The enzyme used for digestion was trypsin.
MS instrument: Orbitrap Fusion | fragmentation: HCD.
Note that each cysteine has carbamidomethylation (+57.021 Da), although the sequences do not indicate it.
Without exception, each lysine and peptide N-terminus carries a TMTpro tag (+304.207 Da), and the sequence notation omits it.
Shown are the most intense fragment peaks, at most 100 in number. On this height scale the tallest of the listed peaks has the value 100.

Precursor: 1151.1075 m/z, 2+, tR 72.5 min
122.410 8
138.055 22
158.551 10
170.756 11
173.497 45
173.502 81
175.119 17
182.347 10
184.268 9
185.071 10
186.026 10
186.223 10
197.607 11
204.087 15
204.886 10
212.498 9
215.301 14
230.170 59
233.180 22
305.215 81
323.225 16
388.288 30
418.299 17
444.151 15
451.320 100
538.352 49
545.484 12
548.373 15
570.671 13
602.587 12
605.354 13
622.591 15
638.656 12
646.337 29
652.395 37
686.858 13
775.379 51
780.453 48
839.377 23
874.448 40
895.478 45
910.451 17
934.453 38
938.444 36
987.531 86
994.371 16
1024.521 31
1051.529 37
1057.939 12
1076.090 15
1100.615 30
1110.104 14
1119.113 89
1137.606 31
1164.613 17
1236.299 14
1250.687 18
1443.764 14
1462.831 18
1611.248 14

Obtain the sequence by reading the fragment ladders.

The 2+ precursor at m/z 1151.1075 corresponds to a neutral mass of 2300.200 Da.

y series, read from the C-terminus, beginning at water plus a proton (19.018):
y1 451.320: +432.302 = K(+304.21)
y2 538.352: +87.032 = S
y3 652.395: +114.043 = N
y4 780.453: +128.058 = Q
y5 895.478: +115.025 = D
y6 1024.521: +129.043 = E
y7 1137.606: +113.085 = L/I
y8 1250.687: +113.081 = L/I
y10 1462.831: +212.144 = a gap that may be L/I + V (this step gives no order)
MH+ exceeds the last y ion by 838.38, corresponding to a gap that this step does not resolve

b-ion ladder, read starting at the N-terminus, from a single proton (1.007):
b 839.377: +838.370 = a gap that this step does not resolve
b 938.444: +99.067 = V
b 1051.529: +113.085 = L/I
b 1164.613: +113.084 = L/I

Putting the steps together: <838.370>VLLLEDQNSK. This is not a full sequence. Mass does not tell L from I, so L stands for either.

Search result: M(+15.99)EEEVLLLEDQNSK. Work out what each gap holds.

838.370 Da is (+304.21)-M(+15.99)EEE, whose residues add up to 838.370.
The peptide's calculated mass is 2300.207 Da.

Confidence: 99%
Peak assignments: tag ion (305.215) | y1 (451.320) | y2 (538.352) | b3-CH4SO (646.337) | y3 (652.395) | b4-CH4SO (775.379) | y4 (780.453) | b4 (839.377) | b5-CH4SO (874.448) | y5 (895.478) | a5 (910.451) | b5 (938.444) | b6-CH4SO (987.531) | y6 (1024.521) | b6 (1051.529) | b7-CH4SO (1100.615) | prec-CH4SO++ (1119.113) | y7 (1137.606) | b7 (1164.613) | y8 (1250.687) | y10 (1462.831)